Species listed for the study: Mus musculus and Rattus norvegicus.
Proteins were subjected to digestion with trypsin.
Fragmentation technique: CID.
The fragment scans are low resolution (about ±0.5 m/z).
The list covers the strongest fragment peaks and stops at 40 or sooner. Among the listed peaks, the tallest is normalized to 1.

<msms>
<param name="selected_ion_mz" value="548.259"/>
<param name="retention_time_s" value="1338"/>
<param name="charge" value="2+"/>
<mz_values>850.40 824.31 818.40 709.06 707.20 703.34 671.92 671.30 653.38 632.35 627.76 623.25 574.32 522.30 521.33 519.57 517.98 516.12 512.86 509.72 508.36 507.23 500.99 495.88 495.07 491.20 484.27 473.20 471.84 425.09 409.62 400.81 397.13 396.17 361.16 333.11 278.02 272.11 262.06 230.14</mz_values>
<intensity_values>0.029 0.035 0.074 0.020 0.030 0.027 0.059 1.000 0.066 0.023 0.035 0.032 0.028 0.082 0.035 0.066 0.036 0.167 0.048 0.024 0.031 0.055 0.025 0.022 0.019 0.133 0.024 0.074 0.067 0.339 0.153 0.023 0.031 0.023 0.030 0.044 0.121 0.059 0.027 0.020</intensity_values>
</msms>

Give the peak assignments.
671.30 is y7+, 425.09 is b4+, 409.62 is y8++, 491.20 is y9++, 278.02 is b3+, 522.30 is b5+, 818.40 is y8+, 473.20 is y5+, 653.38 is y7-H2O+, 623.25 is b6+, 397.13 is a4+, 574.32 is y6+

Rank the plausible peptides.
GGYM[Oxidation]PTPTGAK
Probability: 99%

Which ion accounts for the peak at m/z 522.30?
m/z 522.30 = b5+; the first 5 residues (GGYMP), charge 1+.

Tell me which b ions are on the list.
b3, b4, b5 and b6.

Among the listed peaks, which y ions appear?
y5, y6, y7, y8 and y9.